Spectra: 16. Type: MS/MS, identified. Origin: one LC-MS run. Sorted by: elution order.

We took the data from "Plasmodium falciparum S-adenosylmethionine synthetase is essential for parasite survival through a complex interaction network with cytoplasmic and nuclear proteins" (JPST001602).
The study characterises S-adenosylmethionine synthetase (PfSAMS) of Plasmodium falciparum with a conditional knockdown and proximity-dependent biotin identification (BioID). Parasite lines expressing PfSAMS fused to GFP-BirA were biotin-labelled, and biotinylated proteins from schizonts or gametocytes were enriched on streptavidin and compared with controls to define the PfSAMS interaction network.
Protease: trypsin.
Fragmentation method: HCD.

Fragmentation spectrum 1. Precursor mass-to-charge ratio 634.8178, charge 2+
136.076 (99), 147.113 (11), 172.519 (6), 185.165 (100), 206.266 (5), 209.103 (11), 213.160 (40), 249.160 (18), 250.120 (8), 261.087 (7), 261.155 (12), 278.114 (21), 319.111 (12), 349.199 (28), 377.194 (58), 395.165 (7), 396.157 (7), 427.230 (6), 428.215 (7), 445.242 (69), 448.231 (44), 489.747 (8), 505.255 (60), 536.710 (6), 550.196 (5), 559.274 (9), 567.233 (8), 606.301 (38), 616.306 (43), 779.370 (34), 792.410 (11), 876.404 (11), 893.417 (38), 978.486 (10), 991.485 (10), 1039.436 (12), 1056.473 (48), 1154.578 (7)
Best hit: VLYNYGNPSNK
Match confidence: 0.99
Bond coverage: 7 of 10
Identified fragments: {"185.165": "a2", "136.076": "immonium Y", "445.242": "y4", "1056.473": "y9", "616.306": "y6", "213.160": "b2", "893.417": "y8", "779.370": "y7", "278.114": "int(YN)", "1039.436": "y9-NH3", "261.155": "y2", "147.113": "y1", "250.120": "int(YN-CO)", "428.215": "y4-NH3", "427.230": "y4-H2O"}

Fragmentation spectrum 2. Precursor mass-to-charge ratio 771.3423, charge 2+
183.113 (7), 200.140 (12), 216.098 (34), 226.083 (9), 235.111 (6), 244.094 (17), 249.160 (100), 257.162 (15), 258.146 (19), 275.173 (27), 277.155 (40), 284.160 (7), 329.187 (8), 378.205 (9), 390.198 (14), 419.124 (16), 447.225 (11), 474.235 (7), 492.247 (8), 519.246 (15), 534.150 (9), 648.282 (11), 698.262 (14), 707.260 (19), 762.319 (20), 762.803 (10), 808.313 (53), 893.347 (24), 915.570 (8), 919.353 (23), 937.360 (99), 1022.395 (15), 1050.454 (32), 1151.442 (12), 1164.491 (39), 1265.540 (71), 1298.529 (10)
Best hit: LYTNIEC(+57.02)EEDQK
Match confidence: 0.99
Bond coverage: 9 of 11
Identified fragments: {"249.160": "a2", "937.360": "y7", "1265.540": "y10", "808.313": "y6", "277.155": "b2", "1164.491": "y9", "216.098": "int(TN)", "1050.454": "y8", "275.173": "y2", "919.353": "y7-H2O", "258.146": "y2-NH3", "244.094": "int(DQ)", "419.124": "int(EC(+57.02)E)", "257.162": "y2-H2O", "519.246": "y4", "390.198": "y3", "648.282": "y5", "534.150": "int(C(+57.02)EED)", "378.205": "b3", "492.247": "b4", "474.235": "b4-H2O"}

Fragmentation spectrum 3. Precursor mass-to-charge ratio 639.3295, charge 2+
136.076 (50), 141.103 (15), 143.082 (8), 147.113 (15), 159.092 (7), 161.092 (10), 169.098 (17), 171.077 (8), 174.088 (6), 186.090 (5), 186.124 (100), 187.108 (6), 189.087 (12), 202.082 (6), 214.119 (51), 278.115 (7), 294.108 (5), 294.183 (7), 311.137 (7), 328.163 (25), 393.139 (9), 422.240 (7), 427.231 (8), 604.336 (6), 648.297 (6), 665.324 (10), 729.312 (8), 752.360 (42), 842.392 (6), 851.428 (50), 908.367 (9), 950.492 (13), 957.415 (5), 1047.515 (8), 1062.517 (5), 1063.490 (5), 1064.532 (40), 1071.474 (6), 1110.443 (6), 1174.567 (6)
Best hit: NVNVVSNEQFK
Match confidence: 0.99
Bond coverage: 8 of 10
Identified fragments: {"186.124": "a2", "214.119": "b2", "851.428": "y7", "752.360": "y6", "1064.532": "y9", "328.163": "b3", "169.098": "int(VS-H2O)", "147.113": "y1", "950.492": "y8", "665.324": "y5", "427.231": "b4", "1047.515": "y9-NH3", "422.240": "y3", "294.183": "y2", "311.137": "b3-NH3", "187.108": "int(VS)", "202.082": "int(SN)", "648.297": "y5-NH3", "174.088": "int(SN-CO)"}

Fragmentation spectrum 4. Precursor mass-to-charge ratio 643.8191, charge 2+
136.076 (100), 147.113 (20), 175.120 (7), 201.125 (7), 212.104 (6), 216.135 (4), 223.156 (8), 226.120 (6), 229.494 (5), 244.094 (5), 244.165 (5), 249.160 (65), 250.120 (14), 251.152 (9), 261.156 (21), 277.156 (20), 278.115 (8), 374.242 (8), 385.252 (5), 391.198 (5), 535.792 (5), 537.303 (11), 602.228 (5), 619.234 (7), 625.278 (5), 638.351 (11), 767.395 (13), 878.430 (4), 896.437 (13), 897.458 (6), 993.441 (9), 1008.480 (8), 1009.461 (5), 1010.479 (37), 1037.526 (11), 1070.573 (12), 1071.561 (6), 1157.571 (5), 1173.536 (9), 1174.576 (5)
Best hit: LYNEETYLNK
Match confidence: 0.99
Bond coverage: 9 of 9
Identified fragments: {"136.076": "immonium Y", "249.160": "a2", "1010.479": "y8", "261.156": "y2", "277.156": "b2", "147.113": "y1", "250.120": "int(YN-CO)", "767.395": "y6", "896.437": "y7", "638.351": "y5", "537.303": "y4", "1173.536": "y9", "374.242": "y3", "278.115": "int(YN)", "391.198": "b3", "1009.461": "b8-NH3", "244.094": "int(NE)", "878.430": "y7-H2O"}

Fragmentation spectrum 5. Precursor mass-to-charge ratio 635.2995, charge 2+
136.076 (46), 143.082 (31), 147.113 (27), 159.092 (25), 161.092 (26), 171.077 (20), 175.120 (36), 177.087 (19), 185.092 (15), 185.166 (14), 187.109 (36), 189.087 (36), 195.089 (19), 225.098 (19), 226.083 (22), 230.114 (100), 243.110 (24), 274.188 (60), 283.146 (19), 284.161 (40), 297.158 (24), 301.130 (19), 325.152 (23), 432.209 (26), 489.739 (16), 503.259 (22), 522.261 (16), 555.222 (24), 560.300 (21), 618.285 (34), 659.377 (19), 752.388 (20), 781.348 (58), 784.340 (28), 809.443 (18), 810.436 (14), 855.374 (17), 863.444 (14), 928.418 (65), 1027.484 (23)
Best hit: QNVFYDNDVR
Match confidence: 0.99
Bond coverage: 7 of 9
Identified fragments: {"928.418": "y7", "274.188": "y2", "781.348": "y6", "136.076": "immonium Y", "175.120": "y1", "618.285": "y5", "243.110": "b2", "1027.484": "y8", "325.152": "b3-NH3", "503.259": "y4", "226.083": "b2-NH3", "301.130": "y5-NH3 2+", "225.098": "b2-H2O"}

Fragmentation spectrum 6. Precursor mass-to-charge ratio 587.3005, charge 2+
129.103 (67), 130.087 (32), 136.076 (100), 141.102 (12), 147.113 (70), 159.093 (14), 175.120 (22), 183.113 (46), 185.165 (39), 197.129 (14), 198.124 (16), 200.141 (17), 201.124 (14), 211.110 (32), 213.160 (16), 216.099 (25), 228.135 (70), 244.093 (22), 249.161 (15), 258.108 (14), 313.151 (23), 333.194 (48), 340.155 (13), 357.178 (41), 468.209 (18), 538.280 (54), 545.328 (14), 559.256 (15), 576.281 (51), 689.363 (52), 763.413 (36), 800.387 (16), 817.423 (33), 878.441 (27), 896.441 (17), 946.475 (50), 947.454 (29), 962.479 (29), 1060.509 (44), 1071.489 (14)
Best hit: LNEQINEWK
Match confidence: 0.99
Bond coverage: 7 of 8
Identified fragments: {"147.113": "y1", "228.135": "b2", "129.103": "y1-H2O", "689.363": "y5", "576.281": "y4", "333.194": "y2", "1060.509": "y8", "357.178": "b3", "817.423": "y6", "130.087": "y1-NH3", "211.110": "b2-NH3", "216.099": "int(NE-CO)", "244.093": "int(NE)", "468.209": "b4-NH3", "200.141": "a2", "559.256": "y4-NH3", "258.108": "int(EQ)", "159.093": "immonium W", "340.155": "b3-NH3"}

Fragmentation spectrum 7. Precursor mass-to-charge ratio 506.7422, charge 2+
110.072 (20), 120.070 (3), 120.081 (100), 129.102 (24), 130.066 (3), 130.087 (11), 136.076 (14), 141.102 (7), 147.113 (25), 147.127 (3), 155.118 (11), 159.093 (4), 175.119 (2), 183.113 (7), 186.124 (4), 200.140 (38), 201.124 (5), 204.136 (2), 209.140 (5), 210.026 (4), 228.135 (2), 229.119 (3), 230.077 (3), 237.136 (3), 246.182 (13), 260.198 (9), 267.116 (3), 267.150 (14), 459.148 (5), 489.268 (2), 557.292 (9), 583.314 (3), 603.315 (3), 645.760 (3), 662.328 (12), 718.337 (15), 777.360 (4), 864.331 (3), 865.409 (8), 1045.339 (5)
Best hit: FFDNNDLK
Match confidence: 0.99
Bond coverage: 6 of 7
Identified fragments: {"120.081": "immonium F", "147.113": "y1", "129.102": "y1-H2O", "718.337": "y6", "267.150": "a2", "130.087": "y1-NH3", "260.198": "y2", "865.409": "y7", "459.148": "int(DNND)", "201.124": "int(DL-CO)", "603.315": "y5", "229.119": "int(DL)", "230.077": "int(DN)", "489.268": "y4"}

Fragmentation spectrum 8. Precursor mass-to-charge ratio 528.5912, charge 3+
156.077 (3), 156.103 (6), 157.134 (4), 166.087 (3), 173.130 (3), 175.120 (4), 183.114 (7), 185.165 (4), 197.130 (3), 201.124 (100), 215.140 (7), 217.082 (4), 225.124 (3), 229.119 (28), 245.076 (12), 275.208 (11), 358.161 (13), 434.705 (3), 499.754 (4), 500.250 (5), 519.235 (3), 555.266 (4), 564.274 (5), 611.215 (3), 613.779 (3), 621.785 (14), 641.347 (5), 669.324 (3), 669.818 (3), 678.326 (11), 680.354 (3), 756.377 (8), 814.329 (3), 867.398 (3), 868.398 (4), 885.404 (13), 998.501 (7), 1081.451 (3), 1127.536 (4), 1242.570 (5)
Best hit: DIIDEIEDNHDKK
Match confidence: 0.99
Bond coverage: 8 of 12
Identified fragments: {"201.124": "a2", "229.119": "b2", "621.785": "y10 2+", "885.404": "y7", "358.161": "int(IDE)", "245.076": "int(DE)", "678.326": "y11 2+", "275.208": "y2", "756.377": "y6", "998.501": "y8", "641.347": "y5", "564.274": "y9 2+", "1242.570": "y10", "1127.536": "y9", "217.082": "int(DE-CO)", "555.266": "y9-H2O 2+", "499.754": "y8 2+", "868.398": "y7-NH3", "867.398": "y7-H2O", "669.818": "y11-NH3 2+", "669.324": "y11-H2O 2+"}

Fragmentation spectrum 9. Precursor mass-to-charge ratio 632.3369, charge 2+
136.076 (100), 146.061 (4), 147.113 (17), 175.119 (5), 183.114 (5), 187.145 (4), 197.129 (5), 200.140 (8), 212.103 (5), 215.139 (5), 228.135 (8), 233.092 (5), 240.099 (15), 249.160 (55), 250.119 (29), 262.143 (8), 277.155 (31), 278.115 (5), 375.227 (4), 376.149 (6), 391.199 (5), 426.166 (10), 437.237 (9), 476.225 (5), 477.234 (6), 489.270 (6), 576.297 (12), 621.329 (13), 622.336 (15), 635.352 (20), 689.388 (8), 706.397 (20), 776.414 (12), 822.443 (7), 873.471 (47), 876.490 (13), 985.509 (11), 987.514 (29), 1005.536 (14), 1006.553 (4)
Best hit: YLNPSLSNLDK
Match confidence: 0.99
Bond coverage: 9 of 10
Identified fragments: {"136.076": "immonium Y", "249.160": "a2", "873.471": "y8", "277.155": "b2", "987.514": "y9", "147.113": "y1", "776.414": "y7", "576.297": "y5", "985.509": "b9-NH3", "437.237": "y8 2+", "200.140": "int(LN-CO)", "689.388": "y6", "228.135": "int(LN)", "262.143": "y2", "489.270": "y4", "212.103": "int(NP)", "391.199": "b3", "375.227": "y3"}

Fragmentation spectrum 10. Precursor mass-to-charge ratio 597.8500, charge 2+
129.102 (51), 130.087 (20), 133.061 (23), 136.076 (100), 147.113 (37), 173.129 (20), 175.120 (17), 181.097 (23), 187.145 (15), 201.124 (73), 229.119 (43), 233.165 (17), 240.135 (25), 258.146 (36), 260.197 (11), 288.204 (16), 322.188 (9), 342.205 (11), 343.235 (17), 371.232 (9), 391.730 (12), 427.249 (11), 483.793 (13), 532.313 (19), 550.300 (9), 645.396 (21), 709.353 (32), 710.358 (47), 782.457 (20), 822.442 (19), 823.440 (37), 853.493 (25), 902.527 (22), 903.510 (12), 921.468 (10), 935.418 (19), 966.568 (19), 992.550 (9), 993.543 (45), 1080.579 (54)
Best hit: DILAHLGLSQK
Match confidence: 0.99
Bond coverage: 6 of 10
Identified fragments: {"201.124": "a2", "129.102": "y1-H2O", "229.119": "b2", "147.113": "y1", "258.146": "y2-NH3", "853.493": "y8", "645.396": "y6", "782.457": "y7", "130.087": "y1-NH3", "532.313": "y5", "966.568": "y9", "483.793": "y9 2+", "391.730": "y7 2+", "427.249": "y8 2+", "342.205": "b3", "322.188": "int(LAH)", "550.300": "b5"}
Probably mixed in: ISGLIYEEIR, 2+, precursor 596.83. Ions: y1 175.120, y2 288.204, b4 371.232, y5 709.353, y6 822.442, y8 992.550

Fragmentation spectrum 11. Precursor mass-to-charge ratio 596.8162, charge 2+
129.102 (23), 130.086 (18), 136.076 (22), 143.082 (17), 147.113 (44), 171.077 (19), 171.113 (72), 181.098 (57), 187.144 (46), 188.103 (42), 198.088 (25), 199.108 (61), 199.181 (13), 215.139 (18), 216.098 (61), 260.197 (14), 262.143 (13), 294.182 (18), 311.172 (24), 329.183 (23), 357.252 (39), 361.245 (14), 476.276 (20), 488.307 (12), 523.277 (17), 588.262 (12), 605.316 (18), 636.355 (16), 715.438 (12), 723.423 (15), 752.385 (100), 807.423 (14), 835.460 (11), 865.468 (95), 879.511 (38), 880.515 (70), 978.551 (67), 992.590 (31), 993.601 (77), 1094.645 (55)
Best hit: ENSFNIILDK
Match confidence: 0.90
Bond coverage: 4 of 9
Identified fragments: {"216.098": "a2", "147.113": "y1", "129.102": "y1-H2O", "130.086": "y1-NH3", "523.277": "y9-H2O 2+", "262.143": "y2", "488.307": "y4", "715.438": "y6"}

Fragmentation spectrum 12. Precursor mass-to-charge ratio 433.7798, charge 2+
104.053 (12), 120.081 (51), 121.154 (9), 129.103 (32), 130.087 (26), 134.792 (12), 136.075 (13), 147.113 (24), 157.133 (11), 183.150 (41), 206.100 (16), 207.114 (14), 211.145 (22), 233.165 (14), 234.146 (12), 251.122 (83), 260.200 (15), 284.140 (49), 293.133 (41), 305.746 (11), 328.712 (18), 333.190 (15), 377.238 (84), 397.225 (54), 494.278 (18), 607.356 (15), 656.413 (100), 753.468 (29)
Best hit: LPPWIIK
Match confidence: 0.98
Bond coverage: 5 of 6
Identified fragments: {"656.413": "y5", "377.238": "y6 2+", "397.225": "int(PWI)", "284.140": "int(PW)", "183.150": "a2", "129.103": "y1-H2O", "753.468": "y6", "130.087": "y1-NH3", "147.113": "y1", "211.145": "b2", "328.712": "y5 2+", "494.278": "b4", "607.356": "b5", "260.200": "y2"}

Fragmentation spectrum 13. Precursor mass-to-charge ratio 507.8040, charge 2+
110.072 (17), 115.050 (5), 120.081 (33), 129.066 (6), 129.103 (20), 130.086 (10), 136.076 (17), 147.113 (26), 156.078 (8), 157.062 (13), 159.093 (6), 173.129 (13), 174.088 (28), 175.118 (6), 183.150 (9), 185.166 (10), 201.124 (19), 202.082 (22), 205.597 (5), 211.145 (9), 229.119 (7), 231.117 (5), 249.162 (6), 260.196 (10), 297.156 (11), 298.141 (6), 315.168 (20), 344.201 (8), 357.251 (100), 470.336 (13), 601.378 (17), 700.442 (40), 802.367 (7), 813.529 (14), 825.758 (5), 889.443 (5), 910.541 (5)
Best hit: NSLVMIPLK
Match confidence: 0.99
Bond coverage: 7 of 8
Identified fragments: {"357.251": "y3", "700.442": "y6", "174.088": "a2", "147.113": "y1", "202.082": "b2", "129.103": "y1-H2O", "315.168": "b3", "201.124": "int(SL)", "601.378": "y5", "813.529": "y7", "470.336": "y4", "173.129": "int(SL-CO)", "297.156": "b3-H2O", "130.086": "y1-NH3", "260.196": "y2", "211.145": "int(IP)", "183.150": "int(IP-CO)", "344.201": "int(LVM)", "298.141": "b3-NH3", "231.117": "int(VM)"}

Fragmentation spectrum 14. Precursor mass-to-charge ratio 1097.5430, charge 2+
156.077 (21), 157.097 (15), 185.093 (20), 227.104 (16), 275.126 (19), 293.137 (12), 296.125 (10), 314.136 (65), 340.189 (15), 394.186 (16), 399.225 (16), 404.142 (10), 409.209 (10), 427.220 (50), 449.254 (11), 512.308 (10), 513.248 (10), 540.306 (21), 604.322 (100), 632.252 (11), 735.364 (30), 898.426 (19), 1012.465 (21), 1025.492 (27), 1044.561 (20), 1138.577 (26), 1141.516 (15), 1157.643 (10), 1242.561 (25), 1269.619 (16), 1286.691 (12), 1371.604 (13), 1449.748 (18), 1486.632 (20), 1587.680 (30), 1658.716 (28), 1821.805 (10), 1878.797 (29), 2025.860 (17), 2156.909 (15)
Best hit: SSNDLDIYEIGLNEELLEK
Match confidence: 0.90
Bond coverage: 6 of 18
Identified fragments: {"1044.561": "y9", "1449.748": "y12", "1286.691": "y11", "632.252": "b6", "404.142": "b4", "1157.643": "y10"}

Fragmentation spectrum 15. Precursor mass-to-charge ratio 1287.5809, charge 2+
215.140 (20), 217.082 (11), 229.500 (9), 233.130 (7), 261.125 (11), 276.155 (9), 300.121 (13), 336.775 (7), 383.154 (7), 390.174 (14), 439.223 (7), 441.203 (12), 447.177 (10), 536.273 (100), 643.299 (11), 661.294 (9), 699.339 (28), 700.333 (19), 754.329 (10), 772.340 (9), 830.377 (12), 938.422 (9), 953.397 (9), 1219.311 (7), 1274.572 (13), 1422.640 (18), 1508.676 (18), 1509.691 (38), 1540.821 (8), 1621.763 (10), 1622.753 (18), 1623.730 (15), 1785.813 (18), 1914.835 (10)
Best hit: EITDTTEYLSFDDLTMYPYEK
Match confidence: 0.90
Bond coverage: 9 of 20
Identified fragments: {"536.273": "y4", "699.339": "y5", "215.140": "a2", "1508.676": "y12", "1622.753": "y13 iso1", "1274.572": "y10", "830.377": "y6", "441.203": "b4-H2O", "217.082": "int(TD)", "643.299": "b6-H2O", "261.125": "int(YP)", "1621.763": "y13", "447.177": "int(DTTE)", "772.340": "b7-H2O", "276.155": "y2", "661.294": "b6", "953.397": "b8", "439.223": "y3", "233.130": "int(YP-CO)"}

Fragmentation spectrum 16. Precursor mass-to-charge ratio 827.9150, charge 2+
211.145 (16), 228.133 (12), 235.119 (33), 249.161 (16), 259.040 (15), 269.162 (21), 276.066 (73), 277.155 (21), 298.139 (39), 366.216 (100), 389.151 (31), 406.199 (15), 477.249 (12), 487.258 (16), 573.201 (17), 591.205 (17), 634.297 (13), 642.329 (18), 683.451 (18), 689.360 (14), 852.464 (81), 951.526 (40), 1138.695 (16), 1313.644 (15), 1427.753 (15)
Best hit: DC(+57.02)IDSIVPIFEPHI
Match confidence: 0.99
Bond coverage: 8 of 13
Identified fragments: {"366.216": "y3", "852.464": "y7", "276.066": "b2", "951.526": "y8", "235.119": "int(PH)", "389.151": "b3", "269.162": "y2", "642.329": "y5", "591.205": "b5", "573.201": "b5-H2O", "211.145": "int(PI)", "487.258": "int(PIFE)", "477.249": "y4-H2O"}